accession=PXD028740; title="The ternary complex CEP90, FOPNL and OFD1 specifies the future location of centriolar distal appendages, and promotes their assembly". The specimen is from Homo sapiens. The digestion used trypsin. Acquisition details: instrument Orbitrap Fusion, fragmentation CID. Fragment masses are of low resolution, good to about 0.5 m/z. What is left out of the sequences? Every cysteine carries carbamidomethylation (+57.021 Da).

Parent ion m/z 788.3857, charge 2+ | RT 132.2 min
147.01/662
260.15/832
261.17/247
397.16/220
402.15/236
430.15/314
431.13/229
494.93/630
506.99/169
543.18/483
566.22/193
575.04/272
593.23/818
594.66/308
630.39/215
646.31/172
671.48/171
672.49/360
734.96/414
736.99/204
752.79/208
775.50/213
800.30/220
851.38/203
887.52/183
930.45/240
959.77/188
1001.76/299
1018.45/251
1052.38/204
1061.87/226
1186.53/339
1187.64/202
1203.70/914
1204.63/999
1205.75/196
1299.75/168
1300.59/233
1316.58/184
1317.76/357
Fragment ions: 1203.70: b11; 260.15: y2; 147.01: y1; 543.18: b5; 1186.53: b11-NH3; 430.15: b4; 1018.45: b9; 930.45: b8-NH3; 402.15: a4; 800.30: b7; 1187.64: b11-NH3 iso1; 1316.58: b12; 887.52: y8-H2O; 671.48: b6
Call: DNAELQEFANAILQ
Reliability: confident, 99%
Calculated monoisotopic mass: 1574.7577 Da
Precursor error: -0.5 ppm
Intensity explained: 40%
Backbone bonds with an ion: 8 of 13
Protein match: ELKS/Rab6-interacting/CAST family member 1 (ERC1, Q8IUD2)
Protein positions: 1082-1095
Taxon: Homo sapiens
Termini: one end was not made by the enzyme